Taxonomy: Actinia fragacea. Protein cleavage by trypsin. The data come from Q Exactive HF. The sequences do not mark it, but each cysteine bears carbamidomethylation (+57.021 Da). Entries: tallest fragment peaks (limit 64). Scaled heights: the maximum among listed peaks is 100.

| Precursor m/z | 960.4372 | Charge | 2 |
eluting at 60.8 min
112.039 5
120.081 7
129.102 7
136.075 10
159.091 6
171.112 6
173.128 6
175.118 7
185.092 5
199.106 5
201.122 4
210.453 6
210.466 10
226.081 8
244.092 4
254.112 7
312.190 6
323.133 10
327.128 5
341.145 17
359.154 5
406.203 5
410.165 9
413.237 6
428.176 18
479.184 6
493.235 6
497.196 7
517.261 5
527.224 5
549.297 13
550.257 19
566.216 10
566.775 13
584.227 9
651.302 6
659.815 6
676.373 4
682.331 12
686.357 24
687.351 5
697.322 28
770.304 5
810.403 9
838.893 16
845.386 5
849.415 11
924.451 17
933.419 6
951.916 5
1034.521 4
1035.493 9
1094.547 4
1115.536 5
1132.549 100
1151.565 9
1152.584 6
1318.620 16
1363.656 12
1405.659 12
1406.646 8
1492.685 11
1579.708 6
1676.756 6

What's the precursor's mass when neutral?
With 1.00728 as the proton mass, (m/z − 1.00728) × 2 = 1918.860 Da.

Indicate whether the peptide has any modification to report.
Yes, the peptide is modified: acetylation on the N-terminus.

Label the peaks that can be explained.
  175.118 y1 +R
  549.297 y5
  686.357 y6 +H
  849.415 y7 +Y
  1035.493 y8 +W
  1132.549 y9 +P
  566.775 y9++
  1318.620 y10 +W
  659.815 y10++
  1405.659 y11 +S
  1492.685 y12 +S
  1579.708 y13 +S
  1676.756 y14 +P
  838.893 y14++
  244.092 b2 +(+42.01)-SN
  341.145 b3 +P
  428.176 b4 +S
  1115.536 y9-NH3
  651.302 y10-NH3++
  226.081 b2-H2O
  323.133 b3-H2O
  410.165 b4-H2O
  497.196 b5-H2O
  584.227 b6-H2O
  770.304 b7-H2O
  951.916 precursor-NH3++
  173.128 int SL-CO
  185.092 int PS
  201.122 int SL
  359.154 int PSSS
  136.075 imm. Y
  159.091 imm. W

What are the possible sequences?
(+42.01)-SNPSSSWPWYHSSLSR, confident, 99%

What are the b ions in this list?
b2, b3 and b4.

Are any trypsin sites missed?
Missed cleavages: none.

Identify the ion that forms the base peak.
m/z 1132.549 corresponds to y9, i.e. the last 9 residues (PWYHSSLSR), charge 1+.

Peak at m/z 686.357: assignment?
m/z 686.357 represents y6, namely the last 6 residues (HSSLSR), charge 1+.